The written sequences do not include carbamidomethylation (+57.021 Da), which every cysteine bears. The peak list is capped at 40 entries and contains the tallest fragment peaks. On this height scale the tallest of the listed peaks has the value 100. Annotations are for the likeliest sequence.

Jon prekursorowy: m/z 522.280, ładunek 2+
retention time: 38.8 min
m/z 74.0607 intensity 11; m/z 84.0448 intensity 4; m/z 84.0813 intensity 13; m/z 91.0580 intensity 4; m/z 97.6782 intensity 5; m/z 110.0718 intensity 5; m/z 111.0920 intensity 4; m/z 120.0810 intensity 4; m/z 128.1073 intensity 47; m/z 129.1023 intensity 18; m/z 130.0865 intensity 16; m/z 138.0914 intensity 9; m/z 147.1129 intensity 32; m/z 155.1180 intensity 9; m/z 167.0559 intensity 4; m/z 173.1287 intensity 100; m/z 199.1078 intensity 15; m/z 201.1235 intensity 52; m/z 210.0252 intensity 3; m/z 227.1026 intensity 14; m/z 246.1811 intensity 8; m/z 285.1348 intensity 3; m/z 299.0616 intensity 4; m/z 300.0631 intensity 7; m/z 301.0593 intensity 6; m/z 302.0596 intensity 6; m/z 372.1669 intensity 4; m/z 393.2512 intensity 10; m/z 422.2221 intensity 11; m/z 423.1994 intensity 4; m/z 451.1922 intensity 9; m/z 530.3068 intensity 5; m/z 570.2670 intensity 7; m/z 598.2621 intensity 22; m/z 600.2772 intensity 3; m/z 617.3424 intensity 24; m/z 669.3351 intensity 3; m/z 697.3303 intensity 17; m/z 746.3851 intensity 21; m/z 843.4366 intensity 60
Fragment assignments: [(147.1129, "y1 +K"), (246.1811, "y2 +V"), (393.2512, "y3 +F"), (530.3068, "y4 +H"), (617.3424, "y5 +S"), (746.3851, "y6 +E"), (843.4366, "y7 +P"), (422.2221, "y7²⁺"), (201.1235, "b2 +VT"), (129.1023, "y1-H2O"), (130.0865, "y1-NH3"), (173.1287, "a2"), (199.1078, "internal TP"), (227.1026, "internal PE"), (285.1348, "internal HF"), (372.1669, "internal SHF"), (451.1922, "internal PESH"), (598.2621, "internal PESHF"), (697.3303, "internal PESHFV"), (74.0607, "Imm-T"), (84.0448, "Imm-E-H2O"), (84.0813, "Imm-K-NH3"), (110.0718, "Imm-H"), (120.0810, "Imm-F")]
Candidate: VTPESHFVK, 99%
Calculated monoisotopic mass: 1042.5447 Da; Intensity explained: 79%; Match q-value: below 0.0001; Organism: Leishmania tarentolae; Precursor neutral mass: 1042.545 Da; Order not shown by the fragments: V1-T2

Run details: Species in the dataset: Leishmania tarentolae and Trypanosoma cruzi cruzi. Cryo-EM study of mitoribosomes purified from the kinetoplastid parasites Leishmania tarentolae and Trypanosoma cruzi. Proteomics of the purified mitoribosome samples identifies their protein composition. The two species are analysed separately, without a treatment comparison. Proteolysis was carried out with trypsin. Fragmentation by HCD; spectra measured on Q Exactive.